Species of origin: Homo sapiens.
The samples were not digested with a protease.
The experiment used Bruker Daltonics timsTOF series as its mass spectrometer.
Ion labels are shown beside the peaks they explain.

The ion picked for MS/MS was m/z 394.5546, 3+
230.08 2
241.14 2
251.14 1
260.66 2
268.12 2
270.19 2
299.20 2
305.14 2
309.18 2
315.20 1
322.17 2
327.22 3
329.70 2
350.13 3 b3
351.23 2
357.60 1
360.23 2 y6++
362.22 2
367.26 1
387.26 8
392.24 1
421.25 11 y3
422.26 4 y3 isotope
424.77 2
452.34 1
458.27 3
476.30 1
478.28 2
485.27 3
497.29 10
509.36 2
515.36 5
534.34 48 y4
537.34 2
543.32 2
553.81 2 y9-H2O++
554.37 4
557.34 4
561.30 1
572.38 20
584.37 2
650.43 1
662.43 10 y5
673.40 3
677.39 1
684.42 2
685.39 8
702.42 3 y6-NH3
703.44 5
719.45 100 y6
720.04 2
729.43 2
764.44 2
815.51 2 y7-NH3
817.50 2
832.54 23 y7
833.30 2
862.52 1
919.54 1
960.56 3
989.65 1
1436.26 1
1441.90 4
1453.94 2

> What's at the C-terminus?
Phenylalanine (F).

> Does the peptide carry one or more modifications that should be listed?
Modifications to report: none.

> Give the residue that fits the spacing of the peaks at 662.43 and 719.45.
The gap comes to 57.02. The residue that fits is glycine (G), residue mass 57.02.

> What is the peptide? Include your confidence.
GEYLGKLVRF
Reliability: 99%
Competing matches: none found

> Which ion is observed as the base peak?
The ion observed at m/z 719.45 is y6. It represents the last 6 residues (GKLVRF), charge 1+.

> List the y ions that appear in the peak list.
y3, y4, y5, y6 and y7.

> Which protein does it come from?
S-adenosylmethionine-dependent nucleotide dehydratase RSAD2 (RSAD2, Q8WXG1), residues 133 to 142.

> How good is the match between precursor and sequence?
Using the theoretical m/z of 394.5608, one obtains an error of -15.6 ppm.